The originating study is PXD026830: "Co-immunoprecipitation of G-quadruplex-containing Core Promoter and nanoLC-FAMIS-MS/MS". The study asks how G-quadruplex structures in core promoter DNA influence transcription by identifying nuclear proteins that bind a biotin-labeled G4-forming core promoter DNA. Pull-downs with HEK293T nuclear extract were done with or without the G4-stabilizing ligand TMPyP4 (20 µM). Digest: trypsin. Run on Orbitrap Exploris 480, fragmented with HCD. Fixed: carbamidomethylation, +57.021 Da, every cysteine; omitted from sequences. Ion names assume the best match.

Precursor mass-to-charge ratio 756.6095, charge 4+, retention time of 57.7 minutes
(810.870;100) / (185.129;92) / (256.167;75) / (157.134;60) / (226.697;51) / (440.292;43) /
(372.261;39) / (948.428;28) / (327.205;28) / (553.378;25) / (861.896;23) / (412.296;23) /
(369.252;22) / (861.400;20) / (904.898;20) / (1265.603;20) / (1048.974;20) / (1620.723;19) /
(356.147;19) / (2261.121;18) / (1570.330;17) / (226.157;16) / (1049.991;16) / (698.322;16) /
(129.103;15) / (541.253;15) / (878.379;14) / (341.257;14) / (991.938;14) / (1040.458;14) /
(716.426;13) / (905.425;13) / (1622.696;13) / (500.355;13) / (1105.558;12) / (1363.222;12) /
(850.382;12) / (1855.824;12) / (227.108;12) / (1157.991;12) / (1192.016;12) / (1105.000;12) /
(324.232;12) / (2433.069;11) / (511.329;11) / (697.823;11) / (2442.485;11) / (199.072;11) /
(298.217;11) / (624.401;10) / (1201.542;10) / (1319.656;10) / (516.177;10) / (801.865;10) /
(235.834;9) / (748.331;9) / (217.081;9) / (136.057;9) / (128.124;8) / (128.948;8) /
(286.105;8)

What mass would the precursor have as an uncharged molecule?
First m/z − 1.00728, then × 4: 3022.409 Da.

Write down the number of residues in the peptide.
A total of 28 residues.

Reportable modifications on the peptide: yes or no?
No, none to report.

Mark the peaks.
y3 at 372.261, y4 at 500.355, y6 at 716.426, y9 at 1105.558, y10 at 1265.603, y11++ at 697.823, y13 at 1620.723, y13++ at 810.870, y14++ at 861.400, y15++ at 904.898, y16++ at 948.428, y17++ at 991.938, y18++ at 1048.974, b2 at 185.129, b3 at 256.167, b4 at 369.252, b5 at 440.292, b6 at 553.378, b7 at 624.401, y1-H2O at 129.103, y13-H2O++ at 801.865, y18-NH3++ at 1040.458, y21-NH3++ at 1192.016, a2 at 157.134, a4 at 341.257, a5 at 412.296, internal SE-H2O at 199.072, internal SE at 217.081, internal KP at 226.157, internal AALA at 327.205, internal PEE at 356.147, internal PEEC at 516.177, y11++ isotope at 698.322, y14++ isotope at 861.896

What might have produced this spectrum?
LAALALASSENSSSTPEECEEMSEKPKK, 0.99

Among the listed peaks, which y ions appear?
y3, y4, y6, y9, y10, y11, y13, y14, y15, y16, y17 and y18.

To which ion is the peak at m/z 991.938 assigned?
You are looking at y17++ at m/z 991.938, which corresponds to the last 17 residues (SSSTPEECEEMSEKPKK), charge 2+.